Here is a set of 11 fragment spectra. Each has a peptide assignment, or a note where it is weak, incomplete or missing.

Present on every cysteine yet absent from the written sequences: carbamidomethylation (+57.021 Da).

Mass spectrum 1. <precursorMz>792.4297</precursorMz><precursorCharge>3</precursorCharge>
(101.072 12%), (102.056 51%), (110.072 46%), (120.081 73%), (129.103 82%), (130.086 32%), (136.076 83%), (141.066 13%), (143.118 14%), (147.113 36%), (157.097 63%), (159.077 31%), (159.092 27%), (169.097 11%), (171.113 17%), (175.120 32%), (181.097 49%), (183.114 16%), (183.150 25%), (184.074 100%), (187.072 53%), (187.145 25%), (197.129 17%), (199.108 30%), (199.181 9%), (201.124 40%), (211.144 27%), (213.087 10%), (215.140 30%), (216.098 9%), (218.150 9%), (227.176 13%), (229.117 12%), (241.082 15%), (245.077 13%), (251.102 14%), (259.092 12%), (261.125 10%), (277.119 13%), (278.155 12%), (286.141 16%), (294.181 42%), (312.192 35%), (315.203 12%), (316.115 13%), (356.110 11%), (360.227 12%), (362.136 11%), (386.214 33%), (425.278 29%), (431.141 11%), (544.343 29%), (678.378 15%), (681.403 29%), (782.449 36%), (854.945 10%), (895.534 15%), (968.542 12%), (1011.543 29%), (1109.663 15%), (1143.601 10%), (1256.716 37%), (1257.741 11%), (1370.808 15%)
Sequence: VGEEDYPTLLFTLITHALAAAK picked at isotope +2, probability 0.99
Formula: C110H173N25O33
Explained intensity: 50%
Measured neutral mass: 2374.267 Da (M+2 peak)
Assignments: 102.056 is imm. E, 110.072 is imm. H, 120.081 is imm. F, 129.103 is a2, 130.086 is y1-NH3, 136.076 is imm. Y, 147.113 is y1, 157.097 is b2, 201.124 is y2-NH3, 218.150 is y2, 286.141 is b3, 294.181 is PTL-H2O internal, 312.192 is PTL internal, 316.115 is GEE internal, 360.227 is y4, 425.278 is PTLL internal, 431.141 is GEED internal, 544.343 is y6, 681.403 is y7, 782.449 is y8, 895.534 is y9, 1109.663 is y11, 1256.716 is y12

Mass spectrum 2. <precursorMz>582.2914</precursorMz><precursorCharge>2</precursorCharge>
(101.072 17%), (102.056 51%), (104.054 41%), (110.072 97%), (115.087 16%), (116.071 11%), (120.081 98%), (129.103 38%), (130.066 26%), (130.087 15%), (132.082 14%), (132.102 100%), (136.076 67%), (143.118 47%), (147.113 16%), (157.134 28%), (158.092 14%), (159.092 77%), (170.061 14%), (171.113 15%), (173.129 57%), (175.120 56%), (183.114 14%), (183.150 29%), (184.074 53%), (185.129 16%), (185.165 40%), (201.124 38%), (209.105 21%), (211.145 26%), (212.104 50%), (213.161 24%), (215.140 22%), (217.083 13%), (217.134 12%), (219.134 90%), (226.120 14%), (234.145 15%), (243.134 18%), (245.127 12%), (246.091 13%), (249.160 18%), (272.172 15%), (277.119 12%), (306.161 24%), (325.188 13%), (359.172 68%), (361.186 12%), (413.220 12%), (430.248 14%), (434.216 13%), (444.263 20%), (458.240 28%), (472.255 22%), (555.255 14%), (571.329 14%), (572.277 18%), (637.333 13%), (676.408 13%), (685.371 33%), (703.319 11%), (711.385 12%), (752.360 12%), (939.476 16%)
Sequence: IPNFVNMESL, probability 0.99
Formula: C52H82N12O16S
Explained intensity: 37%
Measured neutral mass: 1162.568 Da
Assignments: 102.056 is imm. E, 104.054 is imm. M, 120.081 is imm. F, 132.102 is y1, 183.150 is a2, 201.124 is y2-H2O, 211.145 is b2, 219.134 is y2, 325.188 is b3, 359.172 is PNF internal, 361.186 is NFV internal, 444.263 is a4, 458.240 is PNFV internal, 472.255 is b4, 571.329 is b5, 685.371 is b6

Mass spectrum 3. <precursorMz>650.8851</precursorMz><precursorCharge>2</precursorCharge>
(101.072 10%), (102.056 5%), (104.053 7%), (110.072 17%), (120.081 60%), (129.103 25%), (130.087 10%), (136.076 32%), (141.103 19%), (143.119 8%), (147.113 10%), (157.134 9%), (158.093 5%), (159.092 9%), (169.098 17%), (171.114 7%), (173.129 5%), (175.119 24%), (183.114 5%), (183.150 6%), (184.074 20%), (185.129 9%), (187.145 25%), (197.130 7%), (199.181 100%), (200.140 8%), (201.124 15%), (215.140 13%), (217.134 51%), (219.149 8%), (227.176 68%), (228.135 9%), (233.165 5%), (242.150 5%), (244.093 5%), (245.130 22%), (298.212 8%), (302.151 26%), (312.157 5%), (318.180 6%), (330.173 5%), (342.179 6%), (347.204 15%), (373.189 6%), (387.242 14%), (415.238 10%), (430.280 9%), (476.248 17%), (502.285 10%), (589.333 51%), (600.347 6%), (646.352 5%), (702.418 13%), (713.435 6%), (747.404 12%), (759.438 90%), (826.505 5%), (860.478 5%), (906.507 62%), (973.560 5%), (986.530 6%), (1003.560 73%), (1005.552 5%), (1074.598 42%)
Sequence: none found
Measured neutral mass: 1299.756 Da

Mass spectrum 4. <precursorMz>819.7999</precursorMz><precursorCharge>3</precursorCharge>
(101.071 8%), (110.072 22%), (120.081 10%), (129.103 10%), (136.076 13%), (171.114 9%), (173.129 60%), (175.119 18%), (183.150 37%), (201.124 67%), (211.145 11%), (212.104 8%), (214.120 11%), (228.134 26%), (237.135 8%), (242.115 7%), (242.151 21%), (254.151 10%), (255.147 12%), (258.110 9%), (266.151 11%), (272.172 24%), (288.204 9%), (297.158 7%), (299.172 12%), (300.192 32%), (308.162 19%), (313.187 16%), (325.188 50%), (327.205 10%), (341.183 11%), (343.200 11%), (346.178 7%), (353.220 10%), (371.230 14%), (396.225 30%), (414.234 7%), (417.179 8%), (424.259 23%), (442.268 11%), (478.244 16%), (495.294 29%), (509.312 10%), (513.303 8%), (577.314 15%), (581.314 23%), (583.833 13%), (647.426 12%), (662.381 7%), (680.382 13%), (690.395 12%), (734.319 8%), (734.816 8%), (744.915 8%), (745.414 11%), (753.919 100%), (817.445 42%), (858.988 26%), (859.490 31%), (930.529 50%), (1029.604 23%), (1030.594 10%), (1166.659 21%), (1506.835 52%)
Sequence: TVVAAALNPIPSGVHVIHVTAHPR picked at isotope +1, probability 0.85 or TVVAAALN(deam)PIPSGVHVIHVTAHPR, probability 0.10
A deamidated peptide is hard to tell from a heavier isotope of the unmodified one.
Formula: C111H182N34O29
Explained intensity: 85%
Measured neutral mass: 2456.378 Da (M+1 peak)
Assignments, assuming the first: 110.072 is imm. H, 171.114 is VA internal, 173.129 is a2, 175.119 is y1, 183.150 is PI-CO internal, 201.124 is b2, 211.145 is PI internal, 212.104 is NP internal, 214.120 is AAA internal, 228.134 is LN internal, 237.135 is VH internal, 242.115 is PSG internal, 242.151 is VAA internal, 255.147 is y2-NH3, 272.172 is y2, 299.172 is ALN internal, 300.192 is b3, 313.187 is VAAA internal, 325.188 is LNP internal, 327.205 is AAAL internal, 341.183 is PSGV internal, 353.220 is b4-H2O, 371.230 is b4, 396.225 is ALNP internal, 424.259 is b5-H2O, 442.268 is b5, 478.244 is PSGVH internal, 495.294 is b6-H2O, 513.303 is b6, 577.314 is PSGVHV internal, 581.314 is y5, 583.833 is y10(2+), 662.381 is y6-H2O, 680.382 is y6, 744.915 is y14-H2O(2+), 745.414 is y14-NH3(2+), 753.919 is y14(2+), 817.445 is y7, 858.988 is y16(2+), 859.490 is y16(2+) M+1, 930.529 is y8, 1029.604 is y9, 1030.594 is b11-NH3, 1166.659 is y10, 1506.835 is y14

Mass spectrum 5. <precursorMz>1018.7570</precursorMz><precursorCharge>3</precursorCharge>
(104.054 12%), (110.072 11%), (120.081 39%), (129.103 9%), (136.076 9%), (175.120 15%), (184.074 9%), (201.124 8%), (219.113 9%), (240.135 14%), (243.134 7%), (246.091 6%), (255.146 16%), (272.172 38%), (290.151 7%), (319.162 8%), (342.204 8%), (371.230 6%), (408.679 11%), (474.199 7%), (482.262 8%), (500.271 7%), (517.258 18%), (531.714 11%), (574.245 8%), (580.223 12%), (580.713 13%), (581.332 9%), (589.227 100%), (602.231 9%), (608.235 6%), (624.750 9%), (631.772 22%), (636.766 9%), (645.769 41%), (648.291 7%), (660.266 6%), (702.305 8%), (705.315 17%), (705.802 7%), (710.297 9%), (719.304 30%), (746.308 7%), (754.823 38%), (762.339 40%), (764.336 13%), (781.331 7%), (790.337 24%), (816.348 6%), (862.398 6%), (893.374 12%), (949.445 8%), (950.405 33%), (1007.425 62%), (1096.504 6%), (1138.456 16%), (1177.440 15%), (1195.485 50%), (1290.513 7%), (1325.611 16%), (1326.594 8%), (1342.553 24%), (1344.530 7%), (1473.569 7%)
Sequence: GGGHGAHGANMDDIFAAMFGMGGMGGMGGMPR picked at isotope +2, probability 0.99
Formula: C125H190N40O38S6
Explained intensity: 78%
Measured neutral mass: 3053.249 Da (M+2 peak)
Assignments: 104.054 is imm. M, 110.072 is imm. H, 120.081 is imm. F, 175.120 is y1, 219.113 is FA internal, 246.091 is NM internal, 255.146 is y2-NH3, 272.172 is y2, 290.151 is FAA internal, 408.679 is b10(2+), 474.199 is b11(2+), 517.258 is y5, 531.714 is b12(2+), 574.245 is b7, 580.223 is b13-H2O(2+), 580.713 is b13-NH3(2+), 589.227 is b13(2+), 636.766 is b14-H2O(2+), 645.769 is b14(2+), 648.291 is y6, 702.305 is b9, 705.315 is y7, 710.297 is b15-H2O(2+), 719.304 is b15(2+), 746.308 is b16-NH3(2+), 754.823 is b16(2+), 762.339 is y8, 781.331 is b17-H2O(2+), 790.337 is b17(2+), 816.348 is b10, 893.374 is y9, 950.405 is y10, 1007.425 is y11, 1138.456 is y12, 1177.440 is b13, 1195.485 is y13, 1290.513 is b14, 1342.553 is y14, 1473.569 is y15

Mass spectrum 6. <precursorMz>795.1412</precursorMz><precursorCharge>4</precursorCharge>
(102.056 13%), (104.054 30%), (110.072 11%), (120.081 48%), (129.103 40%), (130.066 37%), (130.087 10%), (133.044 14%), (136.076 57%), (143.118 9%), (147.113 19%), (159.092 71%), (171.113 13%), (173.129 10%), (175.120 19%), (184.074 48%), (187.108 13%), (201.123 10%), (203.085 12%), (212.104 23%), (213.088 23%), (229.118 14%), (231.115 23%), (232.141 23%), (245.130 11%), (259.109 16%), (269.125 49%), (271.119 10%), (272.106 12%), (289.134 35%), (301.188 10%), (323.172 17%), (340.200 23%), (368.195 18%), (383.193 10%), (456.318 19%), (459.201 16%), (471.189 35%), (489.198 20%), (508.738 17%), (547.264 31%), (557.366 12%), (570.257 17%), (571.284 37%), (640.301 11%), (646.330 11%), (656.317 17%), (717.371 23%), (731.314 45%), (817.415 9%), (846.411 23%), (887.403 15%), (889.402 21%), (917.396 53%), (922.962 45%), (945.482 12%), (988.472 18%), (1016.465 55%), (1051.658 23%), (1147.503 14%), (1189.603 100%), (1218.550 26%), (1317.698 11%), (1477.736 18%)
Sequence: RGEIDCWVMALPNGVCKPFVEAVWEGR picked at isotope +2, probability 0.98
Formula: C141H215N39O39S3
Explained intensity: 67%
Measured neutral mass: 3176.536 Da (M+2 peak)
Assignments: 102.056 is imm. E, 104.054 is imm. M, 120.081 is imm. F, 133.044 is imm. C(cam), 143.118 is AV-CO internal, 159.092 is imm. W, 171.113 is AV internal, 175.120 is y1, 201.123 is ID-CO internal, 203.085 is MA internal, 212.104 is PN internal, 229.118 is ID internal, 231.115 is VM internal, 232.141 is y2, 245.130 is PF internal, 269.125 is PNG internal, 289.134 is CK internal, 368.195 is PNGV internal, 459.201 is b7(2+), 508.738 is b8(2+), 547.264 is y4, 571.284 is b5, 646.330 is y5, 656.317 is PNGVCK internal, 717.371 is y6, 731.314 is b6, 817.415 is y14(2+), 846.411 is y7, 889.402 is a7, 917.396 is b7, 922.962 is y16(2+), 945.482 is y8, 988.472 is a8, 1016.465 is b8, 1147.503 is b9, 1189.603 is y10, 1218.550 is b10, 1317.698 is y11, 1477.736 is y12

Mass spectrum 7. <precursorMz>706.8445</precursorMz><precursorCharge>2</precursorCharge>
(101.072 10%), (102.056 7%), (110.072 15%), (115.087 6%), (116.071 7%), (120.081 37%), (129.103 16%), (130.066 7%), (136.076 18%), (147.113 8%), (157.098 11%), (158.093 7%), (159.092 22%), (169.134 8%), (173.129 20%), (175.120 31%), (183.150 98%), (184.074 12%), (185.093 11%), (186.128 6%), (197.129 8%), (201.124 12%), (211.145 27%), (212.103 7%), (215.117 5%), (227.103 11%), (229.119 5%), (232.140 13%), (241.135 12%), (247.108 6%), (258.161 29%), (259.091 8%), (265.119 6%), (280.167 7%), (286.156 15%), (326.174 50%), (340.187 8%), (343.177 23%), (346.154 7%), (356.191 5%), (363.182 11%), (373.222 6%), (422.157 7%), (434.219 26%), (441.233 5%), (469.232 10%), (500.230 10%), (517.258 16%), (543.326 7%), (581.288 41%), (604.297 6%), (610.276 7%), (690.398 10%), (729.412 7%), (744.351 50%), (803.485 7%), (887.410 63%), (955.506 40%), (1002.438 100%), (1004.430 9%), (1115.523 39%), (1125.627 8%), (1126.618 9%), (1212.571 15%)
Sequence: LSPLDE(me)YFAMGR, probability 0.90
Formula: C64H97N15O19S
Explained intensity: 64%
Measured neutral mass: 1411.674 Da
Assignments: 120.081 is imm. F, 136.076 is imm. Y, 157.098 is SP-CO internal, 158.093 is y1-NH3, 173.129 is a2, 175.120 is y1, 183.150 is PL-CO internal, 185.093 is SP internal, 201.124 is b2, 211.145 is PL internal, 215.117 is y2-NH3, 229.119 is LD internal, 232.140 is y2, 259.091 is DE(me) internal, 280.167 is b3-H2O, 326.174 is PLD internal, 346.154 is y3-NH3, 363.182 is y3, 422.157 is DE(me)Y internal, 434.219 is y4, 469.232 is PLDE(me) internal, 581.288 is y5, 744.351 is y6, 887.410 is y7, 1002.438 is y8, 1115.523 is y9, 1212.571 is y10

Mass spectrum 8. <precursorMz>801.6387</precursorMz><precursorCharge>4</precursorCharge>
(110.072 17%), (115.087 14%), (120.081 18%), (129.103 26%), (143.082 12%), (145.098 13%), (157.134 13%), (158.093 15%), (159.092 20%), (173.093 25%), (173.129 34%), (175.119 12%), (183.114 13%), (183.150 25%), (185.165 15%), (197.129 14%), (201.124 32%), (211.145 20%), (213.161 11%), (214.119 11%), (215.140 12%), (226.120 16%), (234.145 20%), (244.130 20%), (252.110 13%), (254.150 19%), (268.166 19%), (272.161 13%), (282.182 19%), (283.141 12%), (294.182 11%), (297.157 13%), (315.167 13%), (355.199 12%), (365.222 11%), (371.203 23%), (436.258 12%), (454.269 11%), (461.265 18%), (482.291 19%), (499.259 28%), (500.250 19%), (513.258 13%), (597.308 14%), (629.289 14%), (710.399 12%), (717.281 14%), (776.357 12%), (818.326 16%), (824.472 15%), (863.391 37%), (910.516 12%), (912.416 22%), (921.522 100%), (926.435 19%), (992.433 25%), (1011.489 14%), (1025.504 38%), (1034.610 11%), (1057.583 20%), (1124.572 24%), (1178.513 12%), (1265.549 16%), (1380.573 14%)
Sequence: ISGTTGHSQGVVLSAITAAADSWESFEEHSK picked at isotope +1, probability 0.90
Formula: C138H212N38O50
Explained intensity: 45%
Measured neutral mass: 3202.526 Da (M+1 peak)
Assignments: 110.072 is imm. H, 120.081 is imm. F, 129.103 is y1-H2O, 159.092 is imm. W, 173.129 is a2, 183.114 is b2-H2O, 201.124 is b2, 214.119 is AAA internal, 226.120 is TAA-H2O internal, 234.145 is y2, 244.130 is TAA internal, 254.150 is LSA-H2O internal, 272.161 is LSA internal, 315.167 is TAAA internal, 371.203 is y3, 500.250 is y4, 513.258 is b11(2+), 629.289 is y5, 776.357 is y6, 863.391 is y7, 926.435 is b10, 992.433 is y8, 1025.504 is b11, 1124.572 is b12, 1178.513 is y9, 1265.549 is y10, 1380.573 is y11

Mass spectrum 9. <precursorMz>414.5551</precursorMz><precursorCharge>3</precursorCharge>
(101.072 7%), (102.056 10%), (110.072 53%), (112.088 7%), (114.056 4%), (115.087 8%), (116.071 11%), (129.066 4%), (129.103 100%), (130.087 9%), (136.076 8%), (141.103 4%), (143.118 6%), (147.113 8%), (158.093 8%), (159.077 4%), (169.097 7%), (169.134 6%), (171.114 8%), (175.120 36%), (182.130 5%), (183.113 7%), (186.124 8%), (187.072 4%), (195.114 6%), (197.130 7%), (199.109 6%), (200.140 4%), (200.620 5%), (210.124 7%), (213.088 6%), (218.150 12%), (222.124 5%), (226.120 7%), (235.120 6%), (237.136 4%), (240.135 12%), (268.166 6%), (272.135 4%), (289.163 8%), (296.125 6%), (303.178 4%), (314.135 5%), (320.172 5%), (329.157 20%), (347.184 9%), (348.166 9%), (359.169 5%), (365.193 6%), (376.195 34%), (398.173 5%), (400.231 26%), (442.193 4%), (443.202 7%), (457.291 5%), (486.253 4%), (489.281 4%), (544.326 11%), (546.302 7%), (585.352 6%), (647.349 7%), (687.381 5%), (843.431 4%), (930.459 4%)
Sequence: IPTDQE(me)SGRPK, probability 0.40
Measured neutral mass: 1240.643 Da
Assignments: 101.072 is imm. Q, 112.088 is imm. R-NH3, 129.103 is y1-H2O, 130.087 is y1-NH3, 147.113 is y1, 457.291 is y4, 544.326 is y5, 687.381 is y6, 930.459 is y8

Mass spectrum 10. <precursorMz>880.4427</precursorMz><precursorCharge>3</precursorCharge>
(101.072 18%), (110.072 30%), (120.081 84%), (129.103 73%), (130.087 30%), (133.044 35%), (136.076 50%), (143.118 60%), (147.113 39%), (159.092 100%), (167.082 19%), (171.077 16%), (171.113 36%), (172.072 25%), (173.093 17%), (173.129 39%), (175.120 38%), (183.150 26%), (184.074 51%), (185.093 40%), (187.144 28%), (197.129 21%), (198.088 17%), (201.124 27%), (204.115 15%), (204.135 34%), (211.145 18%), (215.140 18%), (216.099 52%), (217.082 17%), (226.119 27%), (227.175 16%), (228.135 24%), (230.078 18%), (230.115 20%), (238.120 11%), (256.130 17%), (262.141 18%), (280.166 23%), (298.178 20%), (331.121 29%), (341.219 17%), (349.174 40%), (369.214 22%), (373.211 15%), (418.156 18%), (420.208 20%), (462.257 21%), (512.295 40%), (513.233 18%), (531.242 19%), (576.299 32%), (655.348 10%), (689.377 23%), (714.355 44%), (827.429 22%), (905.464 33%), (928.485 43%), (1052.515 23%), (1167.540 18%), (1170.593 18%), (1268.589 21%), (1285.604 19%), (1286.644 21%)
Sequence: TNDSLIAPSIATNATDFSELNLSDK picked at isotope +2, probability 0.95 or TNDSLIAPSIATN(deam)ATDFSELNLSDK picked at isotope +1, probability 0.05
A deamidated peptide is hard to tell from a heavier isotope of the unmodified one.
Formula: C112H181N29O44
Explained intensity: 40%
Measured neutral mass: 2638.306 Da (M+2 peak)
Assignments, assuming the first: 120.081 is imm. F, 129.103 is y1-H2O, 130.087 is y1-NH3, 147.113 is y1, 198.088 is b2-H2O, 216.099 is b2, 238.120 is APS-H2O internal, 256.130 is APS internal, 262.141 is y2, 280.166 is PSI-H2O internal, 298.178 is PSI internal, 331.121 is b3, 341.219 is LNL internal, 349.174 is y3, 369.214 is IAPS internal, 373.211 is SIAT internal, 418.156 is b4, 462.257 is y4, 513.233 is b5-H2O, 531.242 is b5, 576.299 is y5, 689.377 is y6, 905.464 is y8, 1052.515 is y9, 1167.540 is y10, 1268.589 is y11

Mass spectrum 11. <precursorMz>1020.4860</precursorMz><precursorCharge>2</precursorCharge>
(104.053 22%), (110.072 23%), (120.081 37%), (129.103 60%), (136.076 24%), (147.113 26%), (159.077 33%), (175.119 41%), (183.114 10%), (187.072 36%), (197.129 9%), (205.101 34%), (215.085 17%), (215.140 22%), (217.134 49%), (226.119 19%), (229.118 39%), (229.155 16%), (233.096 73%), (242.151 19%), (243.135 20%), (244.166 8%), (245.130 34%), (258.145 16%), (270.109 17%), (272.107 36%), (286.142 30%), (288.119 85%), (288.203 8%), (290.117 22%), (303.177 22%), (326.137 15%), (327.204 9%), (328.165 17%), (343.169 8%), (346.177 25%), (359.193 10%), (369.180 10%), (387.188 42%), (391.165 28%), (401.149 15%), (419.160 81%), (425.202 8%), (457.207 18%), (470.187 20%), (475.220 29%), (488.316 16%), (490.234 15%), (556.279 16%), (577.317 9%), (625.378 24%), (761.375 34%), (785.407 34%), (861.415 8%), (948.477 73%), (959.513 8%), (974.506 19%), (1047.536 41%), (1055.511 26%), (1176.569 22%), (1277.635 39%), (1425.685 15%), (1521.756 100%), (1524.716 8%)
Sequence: MTGEVPFTEVYCHSLIR picked at isotope +1, probability 0.99
Formula: C90H139N23O27S2
Explained intensity: 74%
Measured neutral mass: 2038.957 Da (M+1 peak)
Assignments: 104.053 is imm. M, 110.072 is imm. H, 120.081 is imm. F, 136.076 is imm. Y, 159.077 is TG internal, 175.119 is y1, 187.072 is GE internal, 197.129 is VP internal, 205.101 is a2, 215.085 is b2-H2O, 217.134 is PF-CO internal, 229.118 is EV internal, 233.096 is b2, 245.130 is PF internal, 270.109 is TGE-H2O internal, 272.107 is b3-H2O, 286.142 is GEV internal, 288.119 is TGE internal, 288.203 is y2, 290.117 is b3, 328.165 is PFT-H2O internal, 346.177 is PFT internal, 387.188 is TGEV internal, 391.165 is a4, 401.149 is b4-H2O, 419.160 is b4, 475.220 is PFTE internal, 488.316 is y4, 625.378 is y5, 761.375 is y12(2+), 785.407 is y6, 948.477 is y7, 1047.536 is y8, 1176.569 is y9, 1277.635 is y10, 1521.756 is y12

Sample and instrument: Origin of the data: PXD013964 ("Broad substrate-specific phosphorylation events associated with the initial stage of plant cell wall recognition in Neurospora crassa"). Species of origin: Neurospora crassa. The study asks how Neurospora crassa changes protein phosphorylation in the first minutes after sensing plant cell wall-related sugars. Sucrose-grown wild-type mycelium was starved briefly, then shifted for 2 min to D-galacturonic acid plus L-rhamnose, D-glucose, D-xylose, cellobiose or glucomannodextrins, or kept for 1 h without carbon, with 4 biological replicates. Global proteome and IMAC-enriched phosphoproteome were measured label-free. Recorded for this sample: strain: FGSC 2489; genotype: wild type; medium: Vogel's salts, pre-grown on 2% sucrose; treatment: cellobiose; dose: 0.5%; time: 2 minute. Enzyme used for proteolysis: trypsin. Measured on Q Exactive.